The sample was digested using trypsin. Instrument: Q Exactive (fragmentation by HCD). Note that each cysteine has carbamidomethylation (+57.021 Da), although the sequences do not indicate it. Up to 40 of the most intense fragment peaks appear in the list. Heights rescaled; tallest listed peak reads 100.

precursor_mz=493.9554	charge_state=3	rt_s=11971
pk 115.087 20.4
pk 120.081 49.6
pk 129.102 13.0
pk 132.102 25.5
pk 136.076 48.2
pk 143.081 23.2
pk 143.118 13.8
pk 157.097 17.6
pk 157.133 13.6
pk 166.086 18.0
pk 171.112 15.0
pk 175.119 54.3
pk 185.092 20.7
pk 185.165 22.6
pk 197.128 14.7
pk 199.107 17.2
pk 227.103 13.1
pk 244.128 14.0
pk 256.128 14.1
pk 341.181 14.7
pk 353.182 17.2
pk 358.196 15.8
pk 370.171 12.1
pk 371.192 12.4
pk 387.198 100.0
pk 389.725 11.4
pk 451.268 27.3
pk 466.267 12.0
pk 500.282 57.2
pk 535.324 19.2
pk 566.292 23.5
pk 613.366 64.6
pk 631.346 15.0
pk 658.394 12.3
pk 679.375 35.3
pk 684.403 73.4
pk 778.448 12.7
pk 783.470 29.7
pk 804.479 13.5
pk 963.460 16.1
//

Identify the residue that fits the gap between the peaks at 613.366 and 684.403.
Between the peaks lies a gap of 71.037, matching alanine (A), for which the residue mass is 71.037.

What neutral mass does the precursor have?
(m/z − 1.00728) × 3 = 1478.844 Da.

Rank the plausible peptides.
AATPTAAIVALLPDR (secure, 99%)

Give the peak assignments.
387.198 -> y3+ | 684.403 -> y6+ | 613.366 -> y5+ | 500.282 -> y4+ | 175.119 -> y1+ | 679.375 -> b8-H2O+ | 783.470 -> y7+ | 566.292 -> b7-H2O+ | 143.081 -> b2+ | 115.087 -> a2+ | 199.107 -> internal TP | 171.112 -> internal VA | 341.181 -> b4+ | 244.128 -> b3+ | 143.118 -> internal VA-CO | 778.448 -> b9-H2O+ | 371.192 -> internal ATPT | 370.171 -> y3-NH3+

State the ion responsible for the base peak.
m/z 387.198 is assigned as y3+, that is, the last 3 residues (PDR), charge 1+.

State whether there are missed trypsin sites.
None present.

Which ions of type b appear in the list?
b2, b3 and b4.